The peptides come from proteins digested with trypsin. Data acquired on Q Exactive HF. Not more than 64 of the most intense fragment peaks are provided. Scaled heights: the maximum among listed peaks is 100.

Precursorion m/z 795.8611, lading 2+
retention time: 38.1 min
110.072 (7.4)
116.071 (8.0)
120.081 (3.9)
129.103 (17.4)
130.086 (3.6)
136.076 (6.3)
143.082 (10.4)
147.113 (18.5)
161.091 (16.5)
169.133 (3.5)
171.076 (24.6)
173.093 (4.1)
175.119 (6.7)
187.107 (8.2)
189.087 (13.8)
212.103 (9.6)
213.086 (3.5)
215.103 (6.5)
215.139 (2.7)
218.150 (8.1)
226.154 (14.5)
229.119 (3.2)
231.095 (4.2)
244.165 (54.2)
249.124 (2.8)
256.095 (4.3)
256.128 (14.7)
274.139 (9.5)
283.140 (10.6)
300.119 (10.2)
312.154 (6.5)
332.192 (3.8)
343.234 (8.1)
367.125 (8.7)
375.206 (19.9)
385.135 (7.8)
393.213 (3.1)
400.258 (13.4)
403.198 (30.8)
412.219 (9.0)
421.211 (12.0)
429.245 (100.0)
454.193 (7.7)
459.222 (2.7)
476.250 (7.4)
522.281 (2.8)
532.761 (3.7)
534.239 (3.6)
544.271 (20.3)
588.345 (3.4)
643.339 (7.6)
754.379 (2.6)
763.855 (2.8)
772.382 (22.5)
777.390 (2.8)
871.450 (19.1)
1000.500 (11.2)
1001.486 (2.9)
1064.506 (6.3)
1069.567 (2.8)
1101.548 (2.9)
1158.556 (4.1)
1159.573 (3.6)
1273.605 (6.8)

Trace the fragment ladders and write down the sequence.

The precursor at m/z 795.8611 with charge 2+ has a neutral mass of 1589.708 Da.

The y ladder begins at 19.018 (water plus a proton) and is read from the C-terminus:
y1 147.113: +128.095 = K
y2 218.150: +71.037 = A
y3 332.192: +114.042 = N
y4 429.245: +97.053 = P
y5 544.271: +115.026 = D
y6 643.339: +99.068 = V
y7 772.382: +129.043 = E
y8 871.450: +99.068 = V
y9 1000.500: +129.050 = E
y10 1101.548: +101.048 = T
y11 1158.556: +57.008 = G
From the end of the y ladder to the whole peptide (MH+): 432.16 = residues left unassigned

Together the steps give (432.16 Da)GTEVEVDPNAK, with each open stretch written as its mass.

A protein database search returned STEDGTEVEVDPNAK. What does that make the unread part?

- STED: calculated 432.149, observed 432.16
Total: 1589.706 Da calculated, 1589.708 Da from the precursor.

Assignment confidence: very strong, 99%
Annotated peaks:
ion	m/z
y4	429.245
b2-H2O	171.076
y7	772.382
y5	544.271
y8	871.450
y1	147.113
y1-H2O	129.103
a2	161.091
b2	189.087
y9	1000.500
int(PNA)	283.140
b3-H2O	300.119
int(PN)	212.103
y4-NH3	412.219
int(VD-CO)	187.107
y2	218.150
y6	643.339
int(VD)	215.103
int(VDP)	312.154
int(TE)	231.095
y11	1158.556
y3	332.192
y1-NH3	130.086
int(DP)	213.086
int(EV)	229.119
y10	1101.548
y7-H2O	754.379